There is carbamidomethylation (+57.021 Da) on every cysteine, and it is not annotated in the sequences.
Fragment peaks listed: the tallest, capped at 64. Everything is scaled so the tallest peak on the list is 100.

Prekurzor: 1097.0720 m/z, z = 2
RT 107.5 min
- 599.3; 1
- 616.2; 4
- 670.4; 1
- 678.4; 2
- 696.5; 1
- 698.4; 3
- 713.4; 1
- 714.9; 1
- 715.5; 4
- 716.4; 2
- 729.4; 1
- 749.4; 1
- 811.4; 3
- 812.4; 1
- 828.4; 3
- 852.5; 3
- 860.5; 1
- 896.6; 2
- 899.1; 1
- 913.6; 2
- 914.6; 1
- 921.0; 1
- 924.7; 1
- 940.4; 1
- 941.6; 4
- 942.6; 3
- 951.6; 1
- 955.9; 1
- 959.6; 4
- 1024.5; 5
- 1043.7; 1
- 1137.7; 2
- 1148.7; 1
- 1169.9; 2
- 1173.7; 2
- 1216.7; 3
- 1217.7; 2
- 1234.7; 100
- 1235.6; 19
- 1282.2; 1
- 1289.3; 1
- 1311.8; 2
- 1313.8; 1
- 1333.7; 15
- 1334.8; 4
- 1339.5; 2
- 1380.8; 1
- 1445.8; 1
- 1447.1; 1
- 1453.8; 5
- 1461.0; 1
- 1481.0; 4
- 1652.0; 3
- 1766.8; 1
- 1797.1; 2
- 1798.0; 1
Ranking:
1) LLSIDGNFVPLGDNYWTLR (secure, 99%)
Chemical formula: C102H153N25O29
Mass error: +1.3 ppm
Share of listed intensity explained: 68%
Cleavages seen: 6 of 18
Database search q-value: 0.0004
From protein: HTH HARE-type domain-containing protein (mhp013, Q602D7)
Position in protein: 69-87
Organism: Mesomycoplasma hyopneumoniae
Observed mass: 2192.129 Da
Stretches of unproven order: L1-D5, G6-N7, P10-L11, G12-D13, N14-R19
Marked peaks:
* 852.5 = y6
* 1024.5 = y8
* 1234.7 = y10
* 1333.7 = y11
* 1481.0 = y12
* 1652.0 = y14
* 959.6 = b9
* 1216.7 = y10-H2O
* 941.6 = b9-H2O
* 1235.6 = y10 iso1
* 1334.8 = y11 iso1

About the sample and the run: Species in the dataset: Mesomycoplasma hyopneumoniae 232 and Mycoplasma feriruminatoris. Sample conditions: strain: 232; material: cells; medium: Hayflick medium without glucose with 0.5% sodium pyruvate; time: 48 h growth. Enzyme used for proteolysis: trypsin. MS/MS on LTQ Orbitrap Velos, fragmentation by CID. Low-resolution MS/MS; allow 0.5 m/z on fragment masses.